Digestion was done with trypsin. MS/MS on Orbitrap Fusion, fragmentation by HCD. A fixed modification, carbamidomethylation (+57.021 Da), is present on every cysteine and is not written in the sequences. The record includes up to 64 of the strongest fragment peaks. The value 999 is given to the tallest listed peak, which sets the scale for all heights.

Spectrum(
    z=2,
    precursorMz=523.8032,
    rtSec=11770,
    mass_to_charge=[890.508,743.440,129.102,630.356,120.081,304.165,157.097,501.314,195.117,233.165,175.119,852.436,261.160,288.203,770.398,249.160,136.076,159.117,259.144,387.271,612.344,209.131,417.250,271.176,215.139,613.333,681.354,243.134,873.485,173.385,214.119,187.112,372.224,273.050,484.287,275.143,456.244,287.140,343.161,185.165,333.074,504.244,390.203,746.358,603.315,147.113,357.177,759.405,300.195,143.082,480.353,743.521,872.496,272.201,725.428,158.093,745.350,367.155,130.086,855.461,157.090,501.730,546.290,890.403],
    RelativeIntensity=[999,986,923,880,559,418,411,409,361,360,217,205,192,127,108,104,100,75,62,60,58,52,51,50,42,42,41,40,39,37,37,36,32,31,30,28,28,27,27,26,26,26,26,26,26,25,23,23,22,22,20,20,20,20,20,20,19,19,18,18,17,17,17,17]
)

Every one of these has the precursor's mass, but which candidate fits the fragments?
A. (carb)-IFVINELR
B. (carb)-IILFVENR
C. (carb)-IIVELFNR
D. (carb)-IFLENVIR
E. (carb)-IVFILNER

(carb)-IFLENVIR, listed as D. Matching the b and y ions to the spectrum gives 11 for A, 5 for B, 4 for C, 14 for D and 6 for E.

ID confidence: 0.85
Matched peaks: 890.508 = y7, 743.440 = y6, 129.102 = a1, 630.356 = y5, 120.081 = imm. F, 304.165 = b2, 157.097 = b1, 501.314 = y4, 233.165 = int. FL-CO, 175.119 = y1, 261.160 = int. FL, 288.203 = y2, 387.271 = y3, 612.344 = y5-H2O, 417.250 = b3, 271.176 = y2-NH3, 215.139 = int. LE-CO, 613.333 = y5-NH3, 243.134 = int. LE, 873.485 = y7-NH3, 214.119 = int. NV, 372.224 = y6++, 484.287 = y4-NH3, 456.244 = int. LENV, 343.161 = int. ENV, 504.244 = int. FLEN, 390.203 = int. FLE, 357.177 = int. LEN, 759.405 = b6, 872.496 = b7, 725.428 = y6-H2O, 158.093 = y1-NH3, 855.461 = b7-NH3, 546.290 = b4